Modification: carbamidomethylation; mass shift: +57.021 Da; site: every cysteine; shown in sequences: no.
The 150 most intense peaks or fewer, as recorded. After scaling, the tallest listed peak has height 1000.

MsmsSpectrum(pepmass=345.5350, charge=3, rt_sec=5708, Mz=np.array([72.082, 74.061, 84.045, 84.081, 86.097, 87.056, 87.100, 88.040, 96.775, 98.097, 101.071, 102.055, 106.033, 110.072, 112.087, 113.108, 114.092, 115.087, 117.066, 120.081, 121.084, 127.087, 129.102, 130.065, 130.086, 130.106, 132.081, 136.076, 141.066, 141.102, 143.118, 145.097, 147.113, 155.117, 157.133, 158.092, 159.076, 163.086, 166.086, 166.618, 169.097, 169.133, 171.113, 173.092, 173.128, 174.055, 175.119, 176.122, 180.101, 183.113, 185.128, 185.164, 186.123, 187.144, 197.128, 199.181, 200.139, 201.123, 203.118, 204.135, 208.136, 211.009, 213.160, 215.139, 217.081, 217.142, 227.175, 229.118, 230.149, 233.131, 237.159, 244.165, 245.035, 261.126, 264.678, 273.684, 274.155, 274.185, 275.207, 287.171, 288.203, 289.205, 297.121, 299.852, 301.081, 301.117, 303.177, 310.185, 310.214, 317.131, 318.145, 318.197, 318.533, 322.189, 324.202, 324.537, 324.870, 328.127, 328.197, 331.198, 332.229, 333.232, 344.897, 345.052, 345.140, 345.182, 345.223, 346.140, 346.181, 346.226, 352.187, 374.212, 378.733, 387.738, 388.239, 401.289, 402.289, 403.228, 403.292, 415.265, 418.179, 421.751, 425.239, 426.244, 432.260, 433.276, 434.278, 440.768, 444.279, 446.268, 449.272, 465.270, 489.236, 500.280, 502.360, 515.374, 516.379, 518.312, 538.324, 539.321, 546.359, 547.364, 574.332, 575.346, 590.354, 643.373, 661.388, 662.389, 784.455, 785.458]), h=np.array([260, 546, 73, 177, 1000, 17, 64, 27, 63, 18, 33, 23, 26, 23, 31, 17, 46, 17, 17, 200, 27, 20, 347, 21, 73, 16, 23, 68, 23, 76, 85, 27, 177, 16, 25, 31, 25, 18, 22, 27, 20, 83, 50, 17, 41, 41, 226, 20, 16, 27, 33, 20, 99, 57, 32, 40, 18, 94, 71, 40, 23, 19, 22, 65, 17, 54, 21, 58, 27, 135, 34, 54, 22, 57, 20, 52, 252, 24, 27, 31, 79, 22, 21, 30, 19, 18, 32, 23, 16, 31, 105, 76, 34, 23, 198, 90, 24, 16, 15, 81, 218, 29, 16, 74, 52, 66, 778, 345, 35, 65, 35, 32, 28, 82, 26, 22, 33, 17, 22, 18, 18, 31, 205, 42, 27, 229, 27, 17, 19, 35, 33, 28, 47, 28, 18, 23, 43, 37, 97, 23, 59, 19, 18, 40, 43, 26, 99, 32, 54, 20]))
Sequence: M[Oxidation]LLDLTGKK, confident
Modifications: oxidation on M1; Theoretical neutral mass: 1033.5842 Da; Bonds covered: 8 of 8; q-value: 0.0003; Measured neutral mass: 1033.583 Da
Marked peaks: 86.097: Imm-L/I | 74.061: y(1)^2 | 129.102: y(1)-H2O | 433.276: y(4) | 332.229: y(3) | 425.239: b(4)-CH4SO | 324.202: precursor-CH4SO^3 | 84.081: Imm-K-NH3 | 147.113: y(1) | 233.131: a(2) | 661.388: y(6) | 538.324: b(5)-CH4SO | 324.537: precursor-CH4SO^3 isotope | 387.738: y(7)^2 | 331.198: y(6)^2 | 130.086: y(1)-NH3 | 87.100: Imm-L/I isotope | 546.359: y(5) | 261.126: b(2) | 217.142: y(4)^2 | 273.684: y(5)^2 | 489.236: b(4) | 426.244: b(4)-CH4SO isotope | 374.212: b(3) | 662.389: y(6) isotope | 197.128: b(2)-CH4SO | 287.171: int. TGK | 333.232: y(3) isotope | 378.733: y(7)-H2O^2 | 434.278: y(4) isotope | 275.207: y(2) | 88.040: Imm-D | 166.618: y(3)^2 | 643.373: y(6)-H2O | 388.239: y(7)^2 isotope | 274.185: y(5)^2 isotope | 324.870: precursor-CH4SO^3 2nd isotope | 322.189: y(6)-H2O^2 | 208.136: y(4)-H2O^2 | 264.678: y(5)-H2O^2 | 444.279: y(8)^2 | 547.364: y(5) isotope | 415.265: y(4)-H2O | 130.106: y(1)-H2O isotope | 310.214: b(3)-CH4SO

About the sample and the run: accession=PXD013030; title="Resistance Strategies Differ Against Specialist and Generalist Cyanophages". Experimental condition: organism: Synechococcus; treatment: cyanophage infection. Proteins were digested with trypsin. MS instrument: Q Exactive | fragmentation: HCD.